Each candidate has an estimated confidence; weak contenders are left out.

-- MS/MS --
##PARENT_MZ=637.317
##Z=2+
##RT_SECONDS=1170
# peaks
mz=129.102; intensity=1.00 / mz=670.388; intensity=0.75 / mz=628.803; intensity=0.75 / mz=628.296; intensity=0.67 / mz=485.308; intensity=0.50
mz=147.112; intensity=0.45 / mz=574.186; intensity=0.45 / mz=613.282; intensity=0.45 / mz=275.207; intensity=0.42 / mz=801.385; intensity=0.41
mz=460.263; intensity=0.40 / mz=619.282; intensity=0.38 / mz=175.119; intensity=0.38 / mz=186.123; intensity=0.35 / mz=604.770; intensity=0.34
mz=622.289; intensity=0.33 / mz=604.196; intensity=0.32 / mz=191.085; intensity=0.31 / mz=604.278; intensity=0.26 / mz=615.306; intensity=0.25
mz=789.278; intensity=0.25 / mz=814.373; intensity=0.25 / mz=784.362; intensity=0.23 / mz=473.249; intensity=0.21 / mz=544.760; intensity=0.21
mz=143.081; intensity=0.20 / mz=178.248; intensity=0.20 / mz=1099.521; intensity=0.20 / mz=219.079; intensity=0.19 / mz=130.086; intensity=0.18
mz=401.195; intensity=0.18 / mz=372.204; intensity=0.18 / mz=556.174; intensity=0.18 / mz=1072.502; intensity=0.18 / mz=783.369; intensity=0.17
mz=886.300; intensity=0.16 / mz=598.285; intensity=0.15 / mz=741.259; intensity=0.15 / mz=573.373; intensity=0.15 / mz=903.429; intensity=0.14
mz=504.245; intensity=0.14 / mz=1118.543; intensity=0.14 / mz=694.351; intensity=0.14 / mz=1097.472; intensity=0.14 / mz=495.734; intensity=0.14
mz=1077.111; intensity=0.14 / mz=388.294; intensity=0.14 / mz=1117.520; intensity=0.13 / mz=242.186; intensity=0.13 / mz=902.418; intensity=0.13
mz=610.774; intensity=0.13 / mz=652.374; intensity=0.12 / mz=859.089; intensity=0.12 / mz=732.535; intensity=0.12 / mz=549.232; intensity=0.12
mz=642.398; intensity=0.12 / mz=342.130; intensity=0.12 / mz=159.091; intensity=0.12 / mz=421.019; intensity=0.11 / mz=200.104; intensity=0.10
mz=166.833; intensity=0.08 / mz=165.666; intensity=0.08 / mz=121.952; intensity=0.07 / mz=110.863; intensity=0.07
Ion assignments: y1 = 175.119 | y3 = 460.263 | y6 = 801.385 | y6²⁺ = 401.195 | y8²⁺ = 544.760 | b2 = 186.123 | b3 = 372.204 | b4 = 473.249 | b7 = 814.373 | b9 = 1099.521 | y6-H2O = 783.369 | y6-NH3 = 784.362 | parent-NH3²⁺ = 628.803 | int(PED) = 342.130 | imm. W = 159.091
Proposed sequence: GKWTPEDRER - 98%
Modifications: none | Chemical formula: C54H84N18O18 | Calculated monoisotopic mass: 1272.6211 Da | Neutral mass: 1272.619 Da | Stretches of unproven order: G1-K2, P5-D7, R8-E9

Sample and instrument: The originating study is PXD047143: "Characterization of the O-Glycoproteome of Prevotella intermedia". Derived from Prevotella intermedia ATCC 25611 = DSM 20706. Sample conditions: strain: ATCC 25611. The proteins underwent trypsin digestion. Acquisition was done on Orbitrap Fusion Lumos.